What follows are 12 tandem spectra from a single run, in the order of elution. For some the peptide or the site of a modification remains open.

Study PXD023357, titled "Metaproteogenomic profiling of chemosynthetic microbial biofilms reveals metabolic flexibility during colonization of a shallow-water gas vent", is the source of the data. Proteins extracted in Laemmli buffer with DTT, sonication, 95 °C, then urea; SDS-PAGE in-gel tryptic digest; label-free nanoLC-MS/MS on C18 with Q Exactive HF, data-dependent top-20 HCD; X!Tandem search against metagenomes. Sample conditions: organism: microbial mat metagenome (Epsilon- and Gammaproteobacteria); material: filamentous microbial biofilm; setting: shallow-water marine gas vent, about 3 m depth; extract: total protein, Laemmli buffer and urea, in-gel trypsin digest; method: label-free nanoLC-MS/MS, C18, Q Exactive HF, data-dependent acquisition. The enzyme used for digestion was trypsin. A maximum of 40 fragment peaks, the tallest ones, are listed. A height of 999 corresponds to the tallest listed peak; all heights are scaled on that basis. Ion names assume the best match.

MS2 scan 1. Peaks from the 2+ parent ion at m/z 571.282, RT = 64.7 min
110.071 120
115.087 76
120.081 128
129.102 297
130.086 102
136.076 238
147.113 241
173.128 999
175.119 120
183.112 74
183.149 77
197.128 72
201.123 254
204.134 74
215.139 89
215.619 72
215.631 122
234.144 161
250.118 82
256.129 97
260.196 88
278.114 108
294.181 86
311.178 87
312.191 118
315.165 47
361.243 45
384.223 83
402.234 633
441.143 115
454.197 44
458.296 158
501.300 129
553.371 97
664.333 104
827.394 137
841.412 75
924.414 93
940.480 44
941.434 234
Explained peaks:
- y1-H2O+, 129.10
- y1-NH3+, 130.09
- Imm-Y, 136.08
- y1+, 147.11
- a2+, 173.13
- b2-H2O+, 183.11
- internal VP, 197.13
- b2+, 201.12
- y2+, 234.14
- internal NY-CO, 250.12
- internal PAS, 256.13
- internal NY, 278.11
- b3+, 315.17
- y4-H2O+, 384.22
- y4+, 402.23
- internal NYM(diox), 441.14
- y5+, 501.30
- y6+, 664.33
- y7+, 827.39
- y8-NH3+, 924.41
- y8+, 941.43
Proposed sequence: SLNYM(diox)VPASK
Match probability: 0.90
Mods: dioxidation on M5; Backbone bonds with an ion: 7 of 9

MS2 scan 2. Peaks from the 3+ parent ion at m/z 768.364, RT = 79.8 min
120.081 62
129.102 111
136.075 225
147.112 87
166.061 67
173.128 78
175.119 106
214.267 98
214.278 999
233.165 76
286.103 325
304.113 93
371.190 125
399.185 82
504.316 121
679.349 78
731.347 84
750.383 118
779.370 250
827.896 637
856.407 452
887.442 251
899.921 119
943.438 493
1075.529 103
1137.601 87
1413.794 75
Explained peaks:
- Imm-Y, 136.08
- y1+, 175.12
- b3-H2O+, 286.10
- b3+, 304.11
- b4-H2O+, 399.19
- y6+, 679.35
- y7+, 750.38
- y13++, 779.37
- y14++, 827.90
- y15++, 856.41
- y8+, 887.44
- y16++, 899.92
- y17++, 943.44
Proposed sequence: ESSISSGPPYC(cam)HLHAGGNLYR picked at isotope +1
Match probability: 0.99
Mods: carbamidomethylation on C11; Backbone bonds with an ion: 10 of 20

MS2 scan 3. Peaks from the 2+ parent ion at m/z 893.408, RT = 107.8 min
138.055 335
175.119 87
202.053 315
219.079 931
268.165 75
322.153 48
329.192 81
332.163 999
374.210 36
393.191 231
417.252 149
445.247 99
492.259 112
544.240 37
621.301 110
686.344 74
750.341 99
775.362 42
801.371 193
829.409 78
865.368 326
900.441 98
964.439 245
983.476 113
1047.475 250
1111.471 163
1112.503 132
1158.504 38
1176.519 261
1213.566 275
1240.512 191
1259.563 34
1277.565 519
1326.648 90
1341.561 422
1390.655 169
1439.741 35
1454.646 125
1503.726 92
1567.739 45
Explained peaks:
- y1+, 175.12
- b2+, 219.08
- b3-CH4SO+, 268.17
- b3+, 332.16
- internal M(ox)LL, 374.21
- a4+, 417.25
- b4+, 445.25
- y13-H2O++, 775.36
- y9+, 1111.47
- y10+, 1240.51
- y11+, 1341.56
- y12+, 1454.65
- y13+, 1567.74
Proposed sequence: AM(ox)LLTEM(diox)VDEEVAMR
Match probability: 0.30
Next best: AM(ox)LLTEMVDEEVAM(diox)R (0.10)
Too few site-determining ions to place the modification firmly.

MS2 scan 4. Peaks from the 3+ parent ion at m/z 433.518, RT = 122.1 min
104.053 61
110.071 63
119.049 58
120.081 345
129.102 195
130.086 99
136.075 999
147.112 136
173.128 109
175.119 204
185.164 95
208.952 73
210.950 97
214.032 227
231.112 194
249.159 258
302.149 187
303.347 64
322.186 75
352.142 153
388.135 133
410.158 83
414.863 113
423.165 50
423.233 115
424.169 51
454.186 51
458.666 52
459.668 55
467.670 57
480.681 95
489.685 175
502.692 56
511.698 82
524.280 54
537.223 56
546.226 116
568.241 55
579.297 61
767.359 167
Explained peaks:
- Imm-M, 104.05
- Imm-F, 120.08
- Imm-Y, 136.08
- y1+, 175.12
- a2+, 249.16
- y2+, 322.19
- y3+, 423.23
- y7++, 454.19
- y8-H2O++, 502.69
- y8++, 511.70
- y4+, 524.28
- y9++, 568.24
Proposed sequence: YIDVMDTTFR + a calcium ion in place of two protons (+37.947 Da) (site open)
Match probability: 0.90

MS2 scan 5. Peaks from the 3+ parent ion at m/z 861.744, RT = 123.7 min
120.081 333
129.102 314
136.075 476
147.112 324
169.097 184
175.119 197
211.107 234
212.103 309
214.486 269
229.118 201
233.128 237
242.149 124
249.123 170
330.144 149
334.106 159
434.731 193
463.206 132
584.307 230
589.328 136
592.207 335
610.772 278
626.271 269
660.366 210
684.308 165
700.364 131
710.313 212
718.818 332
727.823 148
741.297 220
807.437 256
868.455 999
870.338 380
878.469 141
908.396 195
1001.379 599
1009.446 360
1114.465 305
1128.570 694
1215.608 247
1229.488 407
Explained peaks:
- Imm-F, 120.08
- y1-H2O+, 129.10
- Imm-Y, 136.08
- y1+, 147.11
- internal PA, 169.10
- b3-H2O+, 212.10
- y8++, 434.73
- b11++, 610.77
- b12++, 684.31
- y6+, 700.36
- b13-H2O++, 718.82
- b13++, 727.82
- y8+, 868.46
- b8+, 908.40
- b9+, 1009.45
- y10+, 1128.57
- y11+, 1215.61
Proposed sequence: ATGQEHFHTPNFSPYPAGFSYVK picked at isotope +1
Match probability: 0.90
Mods: none; Backbone bonds with an ion: 8 of 22

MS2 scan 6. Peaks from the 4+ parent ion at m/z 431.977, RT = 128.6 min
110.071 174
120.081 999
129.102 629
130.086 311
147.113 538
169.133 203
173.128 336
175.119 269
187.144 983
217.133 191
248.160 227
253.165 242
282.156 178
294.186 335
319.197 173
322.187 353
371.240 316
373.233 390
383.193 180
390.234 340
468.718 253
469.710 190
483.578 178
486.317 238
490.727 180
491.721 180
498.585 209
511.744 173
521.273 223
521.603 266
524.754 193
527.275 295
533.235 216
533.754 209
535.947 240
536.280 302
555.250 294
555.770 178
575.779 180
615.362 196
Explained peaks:
- Imm-F, 120.08
- y1-H2O+, 129.10
- y1-NH3+, 130.09
- y1+, 147.11
- a2+, 187.14
- y2+, 248.16
- y3+, 319.20
- b3+, 371.24
- y10++, 555.77
- b5+, 615.36
Proposed sequence: TIRPFPTAELLEATK with a calcium ion in place of two protons (+37.947 Da); the site is not settled
Match probability: 0.40

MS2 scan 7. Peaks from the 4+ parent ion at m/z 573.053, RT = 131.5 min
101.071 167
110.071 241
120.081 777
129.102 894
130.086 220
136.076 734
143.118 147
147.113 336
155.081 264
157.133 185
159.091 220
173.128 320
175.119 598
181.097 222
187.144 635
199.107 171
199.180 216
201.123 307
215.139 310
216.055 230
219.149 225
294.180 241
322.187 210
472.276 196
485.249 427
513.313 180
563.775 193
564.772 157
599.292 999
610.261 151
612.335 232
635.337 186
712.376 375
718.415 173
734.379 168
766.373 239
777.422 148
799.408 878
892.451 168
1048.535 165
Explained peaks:
- Imm-F, 120.08
- Imm-Y, 136.08
- internal IS-CO, 173.13
- y1+, 175.12
- internal PT-H2O, 181.10
- a2+, 187.14
- internal PT, 199.11
- internal IS, 201.12
- b2+, 215.14
- y2+, 322.19
- b4+, 472.28
- y3+, 485.25
- y4+, 599.29
- y10++, 612.34
- b5+, 635.34
- y5+, 712.38
- b6+, 766.37
- y6+, 799.41
Proposed sequence: TLKD(me)YMDGKPTIISLNYFR
Match probability: 0.70
Next best: TLK(me)DYMDGKPTIISLNYFR (0.15)
Too few site-determining ions to place the modification firmly.

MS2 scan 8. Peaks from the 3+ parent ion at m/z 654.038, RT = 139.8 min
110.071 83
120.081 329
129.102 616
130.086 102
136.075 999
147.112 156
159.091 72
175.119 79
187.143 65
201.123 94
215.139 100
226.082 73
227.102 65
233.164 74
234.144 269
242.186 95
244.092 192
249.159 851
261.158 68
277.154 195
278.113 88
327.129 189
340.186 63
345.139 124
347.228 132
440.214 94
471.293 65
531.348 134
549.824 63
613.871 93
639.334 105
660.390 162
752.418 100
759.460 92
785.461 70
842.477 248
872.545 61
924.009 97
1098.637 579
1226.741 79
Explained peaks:
- y1-H2O+, 129.10
- y1-NH3+, 130.09
- Imm-Y, 136.08
- y1+, 147.11
- internal TL-CO, 187.14
- internal TL, 215.14
- internal NE-H2O, 226.08
- internal LK, 242.19
- internal NE, 244.09
- a2+, 249.16
- b2+, 277.15
- internal YN, 278.11
- internal NET-H2O, 327.13
- internal NET, 345.14
- y10++, 549.82
- y11++, 613.87
- y14++, 785.46
- y15++, 842.48
- y16++, 924.01
- y10+, 1098.64
- y11+, 1226.74
Proposed sequence: LYNETLKP(ox)ALIEALVEK
Match probability: 0.35

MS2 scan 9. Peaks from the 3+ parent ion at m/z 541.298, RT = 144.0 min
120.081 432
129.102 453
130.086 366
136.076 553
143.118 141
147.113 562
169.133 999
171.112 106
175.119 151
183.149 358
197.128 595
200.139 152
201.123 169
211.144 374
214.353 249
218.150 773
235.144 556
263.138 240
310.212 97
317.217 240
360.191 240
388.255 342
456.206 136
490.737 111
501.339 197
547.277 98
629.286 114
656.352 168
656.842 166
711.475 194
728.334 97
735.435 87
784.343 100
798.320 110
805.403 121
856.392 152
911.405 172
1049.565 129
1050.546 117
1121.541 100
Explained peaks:
- y1-H2O+, 129.10
- y1-NH3+, 130.09
- Imm-Y, 136.08
- internal VA-CO, 143.12
- y1+, 147.11
- internal PV-CO, 169.13
- internal VA, 171.11
- a2+, 183.15
- internal PV, 197.13
- y2-H2O+, 200.14
- y2-NH3+, 201.12
- b2+, 211.14
- y2+, 218.15
- internal VY-CO, 235.14
- internal VY, 263.14
- b3+, 310.21
- y3+, 317.22
- internal PVY, 360.19
- y4+, 388.26
- y5+, 501.34
- y12++, 656.84
- y7+, 711.48
- b8+, 911.41
- y10+, 1050.55
- b10+, 1121.54
Proposed sequence: LPVYVAEDPLLAVAK, carrying an aluminium ion in place of three protons (+23.958 Da) at an undetermined site
Match probability: 0.90

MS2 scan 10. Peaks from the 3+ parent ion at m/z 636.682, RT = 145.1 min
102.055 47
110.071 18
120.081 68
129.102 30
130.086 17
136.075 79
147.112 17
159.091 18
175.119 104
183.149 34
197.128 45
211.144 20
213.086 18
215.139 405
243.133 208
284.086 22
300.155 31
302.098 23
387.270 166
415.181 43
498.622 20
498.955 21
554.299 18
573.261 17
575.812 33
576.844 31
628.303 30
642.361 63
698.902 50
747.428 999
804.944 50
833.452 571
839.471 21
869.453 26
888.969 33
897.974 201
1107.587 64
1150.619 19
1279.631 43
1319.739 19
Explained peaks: none made
Proposed sequence: unidentified

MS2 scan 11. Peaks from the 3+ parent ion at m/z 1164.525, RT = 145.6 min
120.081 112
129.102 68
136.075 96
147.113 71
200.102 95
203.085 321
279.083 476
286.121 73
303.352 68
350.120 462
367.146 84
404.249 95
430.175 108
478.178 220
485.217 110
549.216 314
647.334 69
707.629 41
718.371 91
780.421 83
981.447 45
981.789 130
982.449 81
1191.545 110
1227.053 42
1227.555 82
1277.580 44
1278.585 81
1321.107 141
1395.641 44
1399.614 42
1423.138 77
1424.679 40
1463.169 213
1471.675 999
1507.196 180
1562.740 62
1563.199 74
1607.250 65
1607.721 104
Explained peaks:
- Imm-F, 120.08
- y1-H2O+, 129.10
- Imm-Y, 136.08
- y1+, 147.11
- internal AQ, 200.10
- internal MA, 203.09
- b2+, 279.08
- b3-CH4SO+, 286.12
- b3+, 350.12
- y4+, 404.25
- internal WEN, 430.18
- b4+, 478.18
- b5-CH4SO+, 485.22
- b5+, 549.22
- y6+, 647.33
- y7+, 718.37
- y20++, 1191.55
- y21++, 1227.05
- y21++ 13C, 1227.56
- y22++, 1277.58
- y11-NH3+, 1278.59
- y23++, 1321.11
- y25++, 1423.14
- y26-NH3++, 1463.17
- y26++, 1471.68
- y27++, 1507.20
- y14-NH3+, 1607.72
Proposed sequence: M(ox)MAQAPGFSTAWENSLQEAEREYEANESGLK picked at isotope +1
Match probability: 0.50
Next best: MM(ox)AQAPGFSTAWENSLQEAEREYEANESGLK picked at isotope +1 (0.40)
Too few site-determining ions to place the modification firmly.

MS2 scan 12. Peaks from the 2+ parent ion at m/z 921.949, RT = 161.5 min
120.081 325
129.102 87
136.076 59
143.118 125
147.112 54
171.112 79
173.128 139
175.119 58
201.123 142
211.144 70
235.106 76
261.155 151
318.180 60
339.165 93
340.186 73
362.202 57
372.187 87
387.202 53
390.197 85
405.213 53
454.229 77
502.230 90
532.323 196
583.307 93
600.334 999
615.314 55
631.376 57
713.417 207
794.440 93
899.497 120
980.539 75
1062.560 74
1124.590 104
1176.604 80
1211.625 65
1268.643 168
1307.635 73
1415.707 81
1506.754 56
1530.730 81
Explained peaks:
- Imm-F, 120.08
- y1-H2O+, 129.10
- Imm-Y, 136.08
- a2+, 143.12
- y1+, 147.11
- b2+, 171.11
- internal LP, 211.14
- internal FS, 235.11
- y2+, 261.16
- b3+, 318.18
- internal PLQ(deam), 340.19
- y3-H2O+, 372.19
- b4-H2O+, 387.20
- y3+, 390.20
- b4+, 405.21
- internal PLQ(deam)N, 454.23
- y5-NH3+, 583.31
- y5+, 600.33
- y6+, 713.42
- y7+, 899.50
- y8+, 1062.56
- y9+, 1176.60
- y10+, 1307.64
Proposed sequence: GIFSMMNYWLPLQ(deam)NK
Match probability: 0.90
Next best: GIFSMMNYWLPLQN(deam)K (0.05)
Too few site-determining ions to place the modification firmly.
Mods: deamidation on Q13; Backbone bonds with an ion: 12 of 14